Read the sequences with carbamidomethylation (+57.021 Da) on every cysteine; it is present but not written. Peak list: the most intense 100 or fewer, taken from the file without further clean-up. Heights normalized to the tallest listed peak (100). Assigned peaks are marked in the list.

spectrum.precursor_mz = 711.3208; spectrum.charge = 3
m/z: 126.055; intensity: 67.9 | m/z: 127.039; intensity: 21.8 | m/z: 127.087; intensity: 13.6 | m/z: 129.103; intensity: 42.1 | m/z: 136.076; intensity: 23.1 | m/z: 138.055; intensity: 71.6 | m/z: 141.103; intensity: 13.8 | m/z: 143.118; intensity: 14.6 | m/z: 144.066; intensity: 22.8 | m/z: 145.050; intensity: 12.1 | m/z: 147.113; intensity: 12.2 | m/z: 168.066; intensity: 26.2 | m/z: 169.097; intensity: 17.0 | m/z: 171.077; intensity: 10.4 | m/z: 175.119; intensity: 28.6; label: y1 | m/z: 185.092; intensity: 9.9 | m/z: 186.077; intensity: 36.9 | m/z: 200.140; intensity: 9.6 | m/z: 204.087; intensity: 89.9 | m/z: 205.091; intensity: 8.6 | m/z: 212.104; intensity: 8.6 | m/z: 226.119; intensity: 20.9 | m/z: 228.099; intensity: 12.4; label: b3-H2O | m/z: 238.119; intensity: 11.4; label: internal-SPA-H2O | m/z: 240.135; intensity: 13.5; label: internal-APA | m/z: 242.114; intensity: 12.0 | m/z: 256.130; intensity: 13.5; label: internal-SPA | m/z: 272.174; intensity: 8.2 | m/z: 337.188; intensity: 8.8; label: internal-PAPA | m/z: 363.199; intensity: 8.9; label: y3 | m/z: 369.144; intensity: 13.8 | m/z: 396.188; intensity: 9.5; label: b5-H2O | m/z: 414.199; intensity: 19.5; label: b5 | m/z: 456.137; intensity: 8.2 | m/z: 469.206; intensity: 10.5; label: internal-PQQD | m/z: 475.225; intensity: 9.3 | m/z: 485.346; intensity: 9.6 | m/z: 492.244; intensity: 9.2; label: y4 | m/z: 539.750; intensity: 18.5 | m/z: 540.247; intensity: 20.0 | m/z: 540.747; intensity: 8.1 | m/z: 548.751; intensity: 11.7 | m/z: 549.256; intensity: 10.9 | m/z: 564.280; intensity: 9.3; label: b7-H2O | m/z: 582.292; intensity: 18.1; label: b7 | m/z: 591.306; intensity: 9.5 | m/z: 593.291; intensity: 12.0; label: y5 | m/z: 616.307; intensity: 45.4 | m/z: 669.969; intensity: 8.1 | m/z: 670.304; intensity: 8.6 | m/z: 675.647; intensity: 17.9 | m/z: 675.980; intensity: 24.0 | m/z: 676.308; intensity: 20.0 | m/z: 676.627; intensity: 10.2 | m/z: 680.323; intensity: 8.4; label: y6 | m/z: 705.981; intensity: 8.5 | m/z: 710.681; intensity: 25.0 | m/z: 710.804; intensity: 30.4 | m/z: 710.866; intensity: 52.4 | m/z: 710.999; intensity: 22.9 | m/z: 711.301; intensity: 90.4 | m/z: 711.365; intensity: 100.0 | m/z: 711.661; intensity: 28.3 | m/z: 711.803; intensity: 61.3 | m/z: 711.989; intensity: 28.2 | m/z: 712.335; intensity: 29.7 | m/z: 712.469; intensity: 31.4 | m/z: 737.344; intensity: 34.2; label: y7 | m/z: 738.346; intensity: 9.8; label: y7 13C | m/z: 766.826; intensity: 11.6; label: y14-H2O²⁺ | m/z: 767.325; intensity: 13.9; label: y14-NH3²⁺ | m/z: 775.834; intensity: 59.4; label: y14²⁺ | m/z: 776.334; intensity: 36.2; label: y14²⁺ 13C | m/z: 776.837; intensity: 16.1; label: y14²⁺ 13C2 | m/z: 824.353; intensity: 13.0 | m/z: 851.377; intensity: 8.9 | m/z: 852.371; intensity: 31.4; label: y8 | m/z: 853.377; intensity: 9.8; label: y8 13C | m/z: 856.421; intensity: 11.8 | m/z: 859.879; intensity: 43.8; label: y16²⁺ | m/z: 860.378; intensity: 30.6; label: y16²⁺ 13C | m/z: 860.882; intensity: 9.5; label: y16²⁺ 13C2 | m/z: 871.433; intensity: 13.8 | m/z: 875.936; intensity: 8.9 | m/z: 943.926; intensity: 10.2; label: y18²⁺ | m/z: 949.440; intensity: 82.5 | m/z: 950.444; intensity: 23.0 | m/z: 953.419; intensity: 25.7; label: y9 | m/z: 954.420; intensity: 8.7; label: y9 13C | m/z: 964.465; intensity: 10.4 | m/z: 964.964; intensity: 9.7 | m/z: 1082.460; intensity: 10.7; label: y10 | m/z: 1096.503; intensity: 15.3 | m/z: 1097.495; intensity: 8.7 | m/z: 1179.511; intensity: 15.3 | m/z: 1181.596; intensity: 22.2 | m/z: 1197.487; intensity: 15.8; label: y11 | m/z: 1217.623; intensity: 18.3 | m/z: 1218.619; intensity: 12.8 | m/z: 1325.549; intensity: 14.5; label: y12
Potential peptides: {"ASSPAPAPQQDETDGSTESTR": "99%"}
Mods: none; Chemical formula: C84H134N26O39; Precursor error: +4.9 ppm; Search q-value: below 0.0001; From protein: E3 ubiquitin-protein ligase (A0A8R2C6C5); Residues: 323-343; Organism: Bombyx mori; Measured neutral mass: 2130.941 Da

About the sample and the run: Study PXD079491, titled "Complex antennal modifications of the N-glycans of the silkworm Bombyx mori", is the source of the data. Material from Bombyx mori was analysed. Recorded for this sample: extract: HILIC glycopeptide enrichment, trypsin in-solution digest. The protein sample was treated with trypsin for digestion. The peptide ions were fragmented by HCD; the mass spectrometer was Q Exactive HF.